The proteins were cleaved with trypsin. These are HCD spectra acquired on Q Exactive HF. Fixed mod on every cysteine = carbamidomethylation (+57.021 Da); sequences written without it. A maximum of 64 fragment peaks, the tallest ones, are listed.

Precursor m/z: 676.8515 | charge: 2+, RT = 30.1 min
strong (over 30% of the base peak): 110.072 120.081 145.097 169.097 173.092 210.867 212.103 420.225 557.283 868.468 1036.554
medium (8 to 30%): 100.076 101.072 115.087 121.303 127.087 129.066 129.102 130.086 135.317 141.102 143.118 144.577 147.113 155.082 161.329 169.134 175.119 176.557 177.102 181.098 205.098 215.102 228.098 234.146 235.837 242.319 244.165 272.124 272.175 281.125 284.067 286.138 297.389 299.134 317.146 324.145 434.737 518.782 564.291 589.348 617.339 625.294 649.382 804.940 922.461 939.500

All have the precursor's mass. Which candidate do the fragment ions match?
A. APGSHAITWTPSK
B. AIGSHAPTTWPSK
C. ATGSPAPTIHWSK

ATGSPAPTIHWSK, listed as C.

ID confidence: 0.99
Assigned peaks:
- immonium H, 110.072
- y1-H2O, 129.102
- y1-NH3, 130.086
- internal PA-CO, 141.102
- a2, 145.097
- y1, 147.113
- b2-H2O, 155.082
- internal PA, 169.097
- b2, 173.092
- b3-H2O, 212.103
- y2, 234.146
- b4-H2O, 299.134
- b4, 317.146
- internal HW, 324.145
- y3, 420.225
- y7++, 434.737
- y9++, 518.782
- y4, 557.283
- internal PAPTIH, 617.339
- y7, 868.468
- y8, 939.500
- y9, 1036.554